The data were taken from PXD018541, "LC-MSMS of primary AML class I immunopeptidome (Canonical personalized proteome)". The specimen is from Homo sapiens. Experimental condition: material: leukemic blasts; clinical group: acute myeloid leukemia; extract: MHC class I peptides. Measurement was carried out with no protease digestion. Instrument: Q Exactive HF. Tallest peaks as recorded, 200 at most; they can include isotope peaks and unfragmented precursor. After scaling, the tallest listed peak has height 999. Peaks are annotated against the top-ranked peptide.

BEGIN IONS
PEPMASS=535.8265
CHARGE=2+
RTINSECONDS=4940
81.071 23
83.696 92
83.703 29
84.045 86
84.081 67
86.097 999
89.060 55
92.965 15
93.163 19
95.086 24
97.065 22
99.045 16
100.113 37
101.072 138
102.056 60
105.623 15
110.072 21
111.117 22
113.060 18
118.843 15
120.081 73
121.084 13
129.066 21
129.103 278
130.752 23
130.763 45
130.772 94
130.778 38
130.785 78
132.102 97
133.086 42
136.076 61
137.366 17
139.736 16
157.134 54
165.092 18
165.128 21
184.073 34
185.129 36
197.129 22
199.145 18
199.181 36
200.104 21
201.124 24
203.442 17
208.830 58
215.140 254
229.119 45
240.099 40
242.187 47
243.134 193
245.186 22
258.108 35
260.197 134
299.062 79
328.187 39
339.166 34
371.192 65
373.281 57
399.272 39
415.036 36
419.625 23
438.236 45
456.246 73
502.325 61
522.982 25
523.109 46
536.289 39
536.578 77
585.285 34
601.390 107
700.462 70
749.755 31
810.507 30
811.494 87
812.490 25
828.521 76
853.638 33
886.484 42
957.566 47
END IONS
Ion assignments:
imm. L/I: 86.097
a2: 215.140
b2: 243.134
imm. Q: 101.072
y2: 260.197
y5: 601.390
y1: 132.102
y7-NH3: 811.494
imm. E-H2O: 84.045
y7: 828.521
internal-EQVV: 456.246
y6: 700.462
imm. K-NH3: 84.081
b3: 371.192
y4: 502.325
imm. E: 102.056
y3: 373.281
y2-H2O: 242.187
y8: 957.566
internal-VE: 229.119
internal-EQ-H2O: 240.099
internal-VVE: 328.187
internal-EQ: 258.108
y7-H2O: 810.507
y7-NH3 isotope: 812.490
internal-VE-CO: 201.124
internal-VV: 199.145
First choice: IEQVVEIKL
Confidence: 0.99
Modifications: none
Molecular formula: C49H87N11O15
Monoisotopic mass: 1069.6383 Da
Precursor mass error: +0.1 ppm
Share of listed intensity explained: 58%
Bonds covered: 8 of 8
Protein match: E1A-binding protein p400 (EP400, Q96L91)
Residues: 884-892
Organism: Homo sapiens
Order not fixed by the main ion series: none